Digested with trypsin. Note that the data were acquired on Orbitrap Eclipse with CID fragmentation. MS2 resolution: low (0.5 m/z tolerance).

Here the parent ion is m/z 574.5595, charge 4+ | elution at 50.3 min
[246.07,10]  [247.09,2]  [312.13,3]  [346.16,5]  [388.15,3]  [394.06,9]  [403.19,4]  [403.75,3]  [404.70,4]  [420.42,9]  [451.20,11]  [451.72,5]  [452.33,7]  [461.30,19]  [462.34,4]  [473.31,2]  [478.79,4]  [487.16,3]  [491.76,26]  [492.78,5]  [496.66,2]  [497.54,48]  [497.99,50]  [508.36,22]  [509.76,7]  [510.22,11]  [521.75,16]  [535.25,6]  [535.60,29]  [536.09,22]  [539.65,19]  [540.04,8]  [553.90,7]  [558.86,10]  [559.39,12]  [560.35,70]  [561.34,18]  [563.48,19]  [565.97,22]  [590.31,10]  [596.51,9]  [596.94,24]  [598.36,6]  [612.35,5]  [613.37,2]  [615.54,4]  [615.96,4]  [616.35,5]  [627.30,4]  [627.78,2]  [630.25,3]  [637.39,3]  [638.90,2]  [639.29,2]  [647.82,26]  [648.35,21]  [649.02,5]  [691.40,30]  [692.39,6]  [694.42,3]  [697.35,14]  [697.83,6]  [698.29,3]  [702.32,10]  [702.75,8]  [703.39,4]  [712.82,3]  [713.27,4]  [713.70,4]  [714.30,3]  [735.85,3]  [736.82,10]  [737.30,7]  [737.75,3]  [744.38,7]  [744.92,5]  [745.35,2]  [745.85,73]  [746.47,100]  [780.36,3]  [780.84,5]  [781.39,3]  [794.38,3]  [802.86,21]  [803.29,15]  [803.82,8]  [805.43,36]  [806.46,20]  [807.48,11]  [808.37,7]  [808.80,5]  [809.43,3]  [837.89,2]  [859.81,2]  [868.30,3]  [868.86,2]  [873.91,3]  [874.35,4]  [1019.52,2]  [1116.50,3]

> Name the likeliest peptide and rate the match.
(+304.21)-GVVMNPVDHPHGGGEGK(+304.21)
Reliability: 99%
Could also be: none close

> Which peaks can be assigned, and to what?
y12²⁺: 745.85
b3: 560.35
y12³⁺: 497.99
b5: 805.43
b4: 691.40
y10²⁺: 647.82
b15³⁺: 596.94
y2: 508.36
y13²⁺: 802.86
b5 iso1: 806.46
b2: 461.30
b3 iso1: 561.34
y8²⁺: 521.75
y11²⁺: 697.35
y1: 451.20
y9²⁺: 590.31
b8²⁺: 558.86
y9³⁺: 394.06
b11²⁺: 744.38
b4 iso1: 692.39
b2 iso1: 462.34
b9²⁺: 627.30
y3: 637.39
y4: 694.42
b8: 1116.50

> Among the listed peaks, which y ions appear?
y1, y2, y3, y4, y8, y9, y10, y11, y12 and y13.

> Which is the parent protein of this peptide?
Large ribosomal subunit protein uL2 (rplB, A0A291QE81), residues 223 to 239.

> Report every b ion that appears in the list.
b2, b3, b4, b5, b8, b9, b11 and b15.

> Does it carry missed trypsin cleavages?
Missed sites: 0.